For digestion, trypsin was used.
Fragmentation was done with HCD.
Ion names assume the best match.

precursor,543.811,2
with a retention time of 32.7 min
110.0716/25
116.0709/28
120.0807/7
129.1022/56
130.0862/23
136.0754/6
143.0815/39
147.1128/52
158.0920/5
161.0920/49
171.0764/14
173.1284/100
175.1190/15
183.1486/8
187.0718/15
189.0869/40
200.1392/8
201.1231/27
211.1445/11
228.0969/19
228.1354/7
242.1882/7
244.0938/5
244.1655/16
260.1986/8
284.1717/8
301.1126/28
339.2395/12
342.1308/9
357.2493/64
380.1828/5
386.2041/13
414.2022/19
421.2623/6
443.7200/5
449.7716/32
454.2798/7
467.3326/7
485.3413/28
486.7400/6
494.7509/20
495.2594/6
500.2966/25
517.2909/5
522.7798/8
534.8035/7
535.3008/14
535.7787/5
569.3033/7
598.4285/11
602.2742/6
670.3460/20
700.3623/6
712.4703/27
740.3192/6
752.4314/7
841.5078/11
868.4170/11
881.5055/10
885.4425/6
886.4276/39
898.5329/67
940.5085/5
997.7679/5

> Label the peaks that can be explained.
147.11 (y1), 260.20 (y2), 357.25 (y3), 485.34 (y4), 598.43 (y5), 712.47 (y6), 841.51 (y7), 421.26 (y7²⁺), 898.53 (y8), 449.77 (y8²⁺), 500.30 (y9²⁺), 189.09 (b2), 602.27 (b6), 940.51 (b9), 129.10 (y1-H2O), 130.09 (y1-NH3), 242.19 (y2-H2O), 339.24 (y3-H2O), 467.33 (y4-H2O), 881.51 (y8-NH3), 171.08 (b2-H2O), 228.10 (b3-H2O), 161.09 (a2), 534.80 (precursor-H2O²⁺), 535.30 (precursor-NH3²⁺), 183.15 (int PL-CO), 187.07 (int GE), 200.14 (int NI-CO), 211.14 (int PL), 228.14 (int NI), 244.09 (int EN), 301.11 (int GEN)

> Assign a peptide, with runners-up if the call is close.
- STGENIKPLK, near certain

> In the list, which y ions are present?
y1, y2, y3, y4, y5, y6, y7, y8 and y9.

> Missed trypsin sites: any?
The peptide contains none.

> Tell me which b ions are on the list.
b2, b6 and b9.

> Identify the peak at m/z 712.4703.
Peak m/z 712.4703 -> y6: the last 6 residues (NIKPLK), charge 1+.